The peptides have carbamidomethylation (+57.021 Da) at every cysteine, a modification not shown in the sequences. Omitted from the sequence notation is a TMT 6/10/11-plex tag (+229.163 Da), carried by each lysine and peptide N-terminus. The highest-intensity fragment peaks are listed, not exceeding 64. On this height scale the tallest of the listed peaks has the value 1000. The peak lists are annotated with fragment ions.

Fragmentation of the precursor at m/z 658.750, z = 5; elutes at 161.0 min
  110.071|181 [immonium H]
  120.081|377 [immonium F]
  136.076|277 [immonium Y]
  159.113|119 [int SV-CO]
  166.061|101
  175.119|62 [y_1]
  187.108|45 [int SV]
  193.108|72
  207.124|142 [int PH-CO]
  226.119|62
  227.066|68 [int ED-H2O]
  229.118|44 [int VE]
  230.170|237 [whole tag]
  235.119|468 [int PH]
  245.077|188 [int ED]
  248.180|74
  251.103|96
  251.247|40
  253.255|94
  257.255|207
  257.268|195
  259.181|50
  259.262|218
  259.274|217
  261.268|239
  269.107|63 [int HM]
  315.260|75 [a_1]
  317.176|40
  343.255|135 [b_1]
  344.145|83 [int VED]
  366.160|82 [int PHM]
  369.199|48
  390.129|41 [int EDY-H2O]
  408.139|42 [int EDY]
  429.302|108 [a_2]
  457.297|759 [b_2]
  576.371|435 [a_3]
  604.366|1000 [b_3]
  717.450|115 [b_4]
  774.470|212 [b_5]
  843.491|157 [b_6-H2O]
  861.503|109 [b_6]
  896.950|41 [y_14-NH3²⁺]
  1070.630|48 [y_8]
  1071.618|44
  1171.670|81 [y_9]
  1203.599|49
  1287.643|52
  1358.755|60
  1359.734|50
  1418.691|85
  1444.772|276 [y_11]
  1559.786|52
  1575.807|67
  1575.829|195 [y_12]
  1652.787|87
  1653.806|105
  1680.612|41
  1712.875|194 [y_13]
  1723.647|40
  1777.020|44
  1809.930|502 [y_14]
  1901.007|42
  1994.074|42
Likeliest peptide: LNFLGSVEDYIPHMSWTASAKVH[+15.9949]GR - 0.60 or LNFLGSVEDYIPHM[+15.9949]SWTASAKVHGR - 0.30
Measured neutral mass: 3288.714 Da

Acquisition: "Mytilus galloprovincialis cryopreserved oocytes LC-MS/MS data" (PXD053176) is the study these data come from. The sample under study is from Mytilus galloprovincialis. Sample conditions: material: oocytes; multiplexed conditions: seawater control, DMSO 1.5 M, ethylene glycol 1.5 M, each cryoprotectant with flash freezing or monitored slow freezing; fraction: 8. Enzymatic digestion was performed using trypsin. Instrument used: LTQ Orbitrap Elite.